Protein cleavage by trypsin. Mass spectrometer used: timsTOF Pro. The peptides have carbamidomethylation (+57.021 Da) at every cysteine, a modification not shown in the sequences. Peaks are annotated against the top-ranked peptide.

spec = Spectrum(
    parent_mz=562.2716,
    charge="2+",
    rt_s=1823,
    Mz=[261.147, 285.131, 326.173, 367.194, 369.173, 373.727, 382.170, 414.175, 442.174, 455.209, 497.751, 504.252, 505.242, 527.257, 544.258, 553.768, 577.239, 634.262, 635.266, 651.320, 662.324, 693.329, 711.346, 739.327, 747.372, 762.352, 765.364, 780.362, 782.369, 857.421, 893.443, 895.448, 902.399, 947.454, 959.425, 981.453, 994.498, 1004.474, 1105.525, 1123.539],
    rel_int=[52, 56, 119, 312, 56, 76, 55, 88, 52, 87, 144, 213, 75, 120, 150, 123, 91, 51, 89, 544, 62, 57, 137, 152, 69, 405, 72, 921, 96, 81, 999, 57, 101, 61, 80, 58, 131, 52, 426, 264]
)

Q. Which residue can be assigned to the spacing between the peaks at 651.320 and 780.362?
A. The observed gap, 129.042, agrees with the residue mass of glutamate (E), 129.043.

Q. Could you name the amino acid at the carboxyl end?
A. Lysine, K.

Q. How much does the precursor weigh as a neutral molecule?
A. The expression (m/z − 1.00728) × 2 evaluates to 1122.529 Da.

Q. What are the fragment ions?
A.
m/z 367.194: y3 +YGK
m/z 504.252: y4 +H
m/z 651.320: y5 +F
m/z 780.362: y6 +E
m/z 893.443: y7 +L
m/z 994.498: y8 +T
m/z 497.751: y8^2+
m/z 762.352: y6-H2O
m/z 382.170: y6-NH3^2+
m/z 326.173: b3-H2O
m/z 455.209: b4-H2O
m/z 739.327: b6-H2O
m/z 902.399: b7-H2O
m/z 959.425: b8-H2O
m/z 1123.539: precursor
m/z 285.131: int. FH
m/z 414.175: int. EFH
m/z 527.257: int. LEFH
m/z 577.239: int. EFHY

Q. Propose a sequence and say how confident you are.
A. ETLEFHYGK 99%

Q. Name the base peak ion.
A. The ion at m/z 893.443 is y7, corresponding to the last 7 residues (LEFHYGK), charge 1+.

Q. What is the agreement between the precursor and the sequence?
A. Calculation gives m/z 562.2746, hence an error of -5.3 ppm.

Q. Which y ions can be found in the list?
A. y3, y4, y5, y6, y7 and y8.

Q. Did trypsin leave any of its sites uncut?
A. There are none.